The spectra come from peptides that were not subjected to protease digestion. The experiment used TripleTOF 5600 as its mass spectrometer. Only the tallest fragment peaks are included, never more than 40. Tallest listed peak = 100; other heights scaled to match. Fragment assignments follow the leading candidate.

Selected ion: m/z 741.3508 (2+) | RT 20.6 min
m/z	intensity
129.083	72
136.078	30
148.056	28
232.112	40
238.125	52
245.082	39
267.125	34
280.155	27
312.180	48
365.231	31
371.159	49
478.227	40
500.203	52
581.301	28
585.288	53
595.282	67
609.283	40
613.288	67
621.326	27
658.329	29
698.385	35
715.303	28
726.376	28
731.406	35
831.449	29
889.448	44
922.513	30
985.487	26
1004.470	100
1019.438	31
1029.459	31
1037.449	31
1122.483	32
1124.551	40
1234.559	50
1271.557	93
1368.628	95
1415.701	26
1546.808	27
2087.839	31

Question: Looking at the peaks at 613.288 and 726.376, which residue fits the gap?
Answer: Subtraction gives 113.088, which matches the residue mass of leucine or isoleucine (L/I) (113.084).

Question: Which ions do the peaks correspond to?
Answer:
148.056 y1
478.227 y4
1271.557 y11
1368.628 y12
613.288 b6
726.376 b7
889.448 b8
1004.470 b9
595.282 b6-H2O
609.283 b11-H2O(2+)
585.288 a6
698.385 a7
371.159 internal-PSAD
500.203 internal-PSADE
136.078 imm(Y)

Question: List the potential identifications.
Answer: LPSADEIYDCKVE (confident)

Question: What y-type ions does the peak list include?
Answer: y1, y4, y11 and y12.

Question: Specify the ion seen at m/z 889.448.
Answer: You are looking at b8 at m/z 889.448, which corresponds to the first 8 residues (LPSADEIY), charge 1+.